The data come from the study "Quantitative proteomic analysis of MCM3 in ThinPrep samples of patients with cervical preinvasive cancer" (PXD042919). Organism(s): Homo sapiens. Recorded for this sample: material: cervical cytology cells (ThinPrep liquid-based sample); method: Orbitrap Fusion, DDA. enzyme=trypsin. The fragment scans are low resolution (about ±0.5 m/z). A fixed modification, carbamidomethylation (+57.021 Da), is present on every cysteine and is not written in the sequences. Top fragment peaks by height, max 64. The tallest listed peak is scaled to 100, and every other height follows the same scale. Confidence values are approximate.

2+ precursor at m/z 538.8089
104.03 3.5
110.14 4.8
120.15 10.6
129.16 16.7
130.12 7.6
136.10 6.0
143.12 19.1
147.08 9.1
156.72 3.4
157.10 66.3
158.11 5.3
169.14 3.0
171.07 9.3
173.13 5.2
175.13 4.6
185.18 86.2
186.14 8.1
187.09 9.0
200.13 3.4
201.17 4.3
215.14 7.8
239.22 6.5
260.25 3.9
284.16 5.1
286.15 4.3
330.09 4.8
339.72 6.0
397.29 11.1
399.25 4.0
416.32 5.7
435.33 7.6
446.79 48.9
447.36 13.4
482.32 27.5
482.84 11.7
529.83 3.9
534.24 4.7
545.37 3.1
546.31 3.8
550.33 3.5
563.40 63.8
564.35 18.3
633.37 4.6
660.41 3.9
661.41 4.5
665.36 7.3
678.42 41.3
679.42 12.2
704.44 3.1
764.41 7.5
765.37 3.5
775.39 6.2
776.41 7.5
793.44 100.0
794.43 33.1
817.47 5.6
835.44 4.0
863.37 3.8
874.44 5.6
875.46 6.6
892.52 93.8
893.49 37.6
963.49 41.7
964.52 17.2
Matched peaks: 120.15 = Imm-F; 129.16 = y1-18; 147.08 = y1; 157.10 = a2; 185.18 = b2; 260.25 = y2; 339.72 = y5^2; 416.32 = y3; 446.79 = y7^2; 482.32 = y8^2; 529.83 = p-18^2; 545.37 = y4-18; 546.31 = y4-17; 563.40 = y4; 564.35 = y4+i; 633.37 = a6; 660.41 = y5-18; 678.42 = y5; 679.42 = y5+i; 817.47 = b7; 874.44 = y7-18; 875.46 = y7-17; 892.52 = y7; 893.49 = y7+i; 963.49 = y8; 964.52 = y8+i
Match: LAAE[Methyl]DFRLK (prob. 90%)
PTMs: methylation on E4
Chemical formula: C49H81N13O14
Calculated mass: 1075.6026 Da
Error: +0.6 ppm
Bond coverage: 7 of 8
Order taken from the database: A3-E4